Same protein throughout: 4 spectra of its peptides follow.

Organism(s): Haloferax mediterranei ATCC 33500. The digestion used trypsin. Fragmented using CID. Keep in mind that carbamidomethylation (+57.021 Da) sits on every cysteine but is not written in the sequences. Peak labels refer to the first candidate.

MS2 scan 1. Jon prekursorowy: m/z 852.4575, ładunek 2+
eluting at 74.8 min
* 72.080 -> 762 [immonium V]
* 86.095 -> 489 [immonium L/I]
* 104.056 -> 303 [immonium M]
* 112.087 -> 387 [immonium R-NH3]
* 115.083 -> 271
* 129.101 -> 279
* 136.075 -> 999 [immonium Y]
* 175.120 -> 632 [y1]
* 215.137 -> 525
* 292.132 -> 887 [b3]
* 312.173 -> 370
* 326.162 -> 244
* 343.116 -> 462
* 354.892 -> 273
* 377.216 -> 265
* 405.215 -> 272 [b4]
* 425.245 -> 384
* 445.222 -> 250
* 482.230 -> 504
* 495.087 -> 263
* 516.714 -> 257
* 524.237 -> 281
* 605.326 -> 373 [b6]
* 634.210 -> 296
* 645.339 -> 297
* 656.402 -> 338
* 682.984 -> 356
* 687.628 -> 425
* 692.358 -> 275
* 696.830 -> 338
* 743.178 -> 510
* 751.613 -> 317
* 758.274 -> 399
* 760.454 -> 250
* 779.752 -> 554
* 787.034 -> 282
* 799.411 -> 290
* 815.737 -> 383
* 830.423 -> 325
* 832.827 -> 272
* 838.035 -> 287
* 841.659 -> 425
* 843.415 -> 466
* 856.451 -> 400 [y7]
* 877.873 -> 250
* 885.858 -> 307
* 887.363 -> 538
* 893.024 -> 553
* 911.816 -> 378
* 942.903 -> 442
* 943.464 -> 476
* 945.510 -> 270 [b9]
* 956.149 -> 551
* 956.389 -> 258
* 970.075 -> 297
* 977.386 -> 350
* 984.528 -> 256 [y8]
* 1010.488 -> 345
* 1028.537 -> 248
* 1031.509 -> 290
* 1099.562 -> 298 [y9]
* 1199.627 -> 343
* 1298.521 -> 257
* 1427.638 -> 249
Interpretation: AGYLTVDKPWPGMLR (prob. 0.99)

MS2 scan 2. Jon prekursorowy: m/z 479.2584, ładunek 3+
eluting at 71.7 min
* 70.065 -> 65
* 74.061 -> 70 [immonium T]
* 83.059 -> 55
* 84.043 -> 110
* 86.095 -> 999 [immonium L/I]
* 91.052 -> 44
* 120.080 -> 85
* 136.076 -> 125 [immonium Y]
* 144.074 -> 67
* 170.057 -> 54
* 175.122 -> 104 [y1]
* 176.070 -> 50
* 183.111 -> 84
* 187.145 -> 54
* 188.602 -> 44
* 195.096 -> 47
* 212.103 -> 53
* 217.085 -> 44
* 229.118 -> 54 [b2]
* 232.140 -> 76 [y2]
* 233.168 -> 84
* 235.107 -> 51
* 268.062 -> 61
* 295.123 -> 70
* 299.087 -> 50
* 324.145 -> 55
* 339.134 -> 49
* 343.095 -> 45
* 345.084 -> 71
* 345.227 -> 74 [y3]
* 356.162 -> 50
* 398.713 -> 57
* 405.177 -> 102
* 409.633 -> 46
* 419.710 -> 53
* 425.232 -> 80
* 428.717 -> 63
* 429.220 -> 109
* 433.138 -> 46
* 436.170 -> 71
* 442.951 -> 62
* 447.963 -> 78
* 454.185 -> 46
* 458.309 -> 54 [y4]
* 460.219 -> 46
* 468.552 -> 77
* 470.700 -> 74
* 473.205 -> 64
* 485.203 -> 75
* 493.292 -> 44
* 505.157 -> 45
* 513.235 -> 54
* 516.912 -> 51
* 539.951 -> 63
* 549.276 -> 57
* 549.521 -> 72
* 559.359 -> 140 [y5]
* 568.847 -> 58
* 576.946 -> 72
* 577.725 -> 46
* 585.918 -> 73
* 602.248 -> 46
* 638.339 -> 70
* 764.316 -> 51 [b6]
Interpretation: IDQDEYITILGR (prob. 0.90)

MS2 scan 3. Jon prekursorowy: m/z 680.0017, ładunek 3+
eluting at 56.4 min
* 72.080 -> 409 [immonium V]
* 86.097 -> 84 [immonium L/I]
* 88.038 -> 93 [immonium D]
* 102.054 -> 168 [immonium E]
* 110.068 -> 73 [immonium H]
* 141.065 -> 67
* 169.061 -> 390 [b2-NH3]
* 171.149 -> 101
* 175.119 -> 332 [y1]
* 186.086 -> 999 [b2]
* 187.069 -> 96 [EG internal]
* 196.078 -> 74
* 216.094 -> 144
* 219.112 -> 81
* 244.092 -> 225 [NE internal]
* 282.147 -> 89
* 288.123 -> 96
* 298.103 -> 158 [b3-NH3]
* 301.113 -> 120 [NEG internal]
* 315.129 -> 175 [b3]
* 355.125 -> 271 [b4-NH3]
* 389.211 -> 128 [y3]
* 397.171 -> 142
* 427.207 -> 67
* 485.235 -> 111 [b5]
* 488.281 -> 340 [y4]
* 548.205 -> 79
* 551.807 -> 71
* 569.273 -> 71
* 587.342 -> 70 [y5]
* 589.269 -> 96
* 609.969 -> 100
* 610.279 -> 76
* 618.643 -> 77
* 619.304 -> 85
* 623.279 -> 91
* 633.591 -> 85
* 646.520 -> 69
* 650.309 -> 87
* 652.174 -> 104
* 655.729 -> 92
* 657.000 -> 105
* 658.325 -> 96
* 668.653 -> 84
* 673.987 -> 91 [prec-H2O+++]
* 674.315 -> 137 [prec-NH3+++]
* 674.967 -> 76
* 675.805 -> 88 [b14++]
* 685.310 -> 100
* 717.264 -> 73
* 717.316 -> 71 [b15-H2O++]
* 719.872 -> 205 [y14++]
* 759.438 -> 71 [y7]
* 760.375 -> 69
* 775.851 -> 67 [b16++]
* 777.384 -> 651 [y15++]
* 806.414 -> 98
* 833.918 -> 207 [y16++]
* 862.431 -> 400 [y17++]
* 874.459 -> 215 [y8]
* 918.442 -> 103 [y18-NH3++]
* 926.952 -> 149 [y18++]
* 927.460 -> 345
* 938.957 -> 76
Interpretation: ANEGLDGVDHGVDATVVVDR (prob. 0.99)

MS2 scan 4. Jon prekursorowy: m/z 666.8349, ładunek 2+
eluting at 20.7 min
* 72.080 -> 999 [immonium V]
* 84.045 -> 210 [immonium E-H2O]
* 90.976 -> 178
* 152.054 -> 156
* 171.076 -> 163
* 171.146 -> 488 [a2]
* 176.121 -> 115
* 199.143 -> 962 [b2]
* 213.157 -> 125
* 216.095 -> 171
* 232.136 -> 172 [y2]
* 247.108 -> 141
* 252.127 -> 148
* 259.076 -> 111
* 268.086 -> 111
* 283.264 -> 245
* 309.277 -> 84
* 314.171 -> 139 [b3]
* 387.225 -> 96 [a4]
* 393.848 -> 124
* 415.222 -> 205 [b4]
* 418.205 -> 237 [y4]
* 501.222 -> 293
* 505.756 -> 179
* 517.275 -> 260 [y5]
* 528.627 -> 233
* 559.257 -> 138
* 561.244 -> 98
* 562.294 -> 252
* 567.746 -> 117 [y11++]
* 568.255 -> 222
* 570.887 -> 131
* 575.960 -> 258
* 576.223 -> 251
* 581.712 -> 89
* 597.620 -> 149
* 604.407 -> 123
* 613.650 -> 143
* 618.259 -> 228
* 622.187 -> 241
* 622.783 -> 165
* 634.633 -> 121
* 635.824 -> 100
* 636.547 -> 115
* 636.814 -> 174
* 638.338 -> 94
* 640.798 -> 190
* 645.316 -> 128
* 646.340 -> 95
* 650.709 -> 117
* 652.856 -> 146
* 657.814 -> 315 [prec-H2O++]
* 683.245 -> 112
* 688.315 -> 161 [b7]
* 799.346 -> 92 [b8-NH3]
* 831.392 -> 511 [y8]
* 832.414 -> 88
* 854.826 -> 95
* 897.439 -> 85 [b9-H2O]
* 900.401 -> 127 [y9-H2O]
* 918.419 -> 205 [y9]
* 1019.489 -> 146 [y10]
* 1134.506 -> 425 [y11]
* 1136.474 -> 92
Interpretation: VVDTSGEQVDAGR (prob. 0.90)

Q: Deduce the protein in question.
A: Acetate--CoA ligase (acs, I3R2Y1).

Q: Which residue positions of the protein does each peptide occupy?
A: ANEGLDGVDHGVDATVVVDR (207-226), VVDTSGEQVDAGR (455-467), AGYLTVDKPWPGMLR (468-482), IDQDEYITILGR (520-531).

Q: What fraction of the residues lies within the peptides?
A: 60 of 662 residues covered (9%).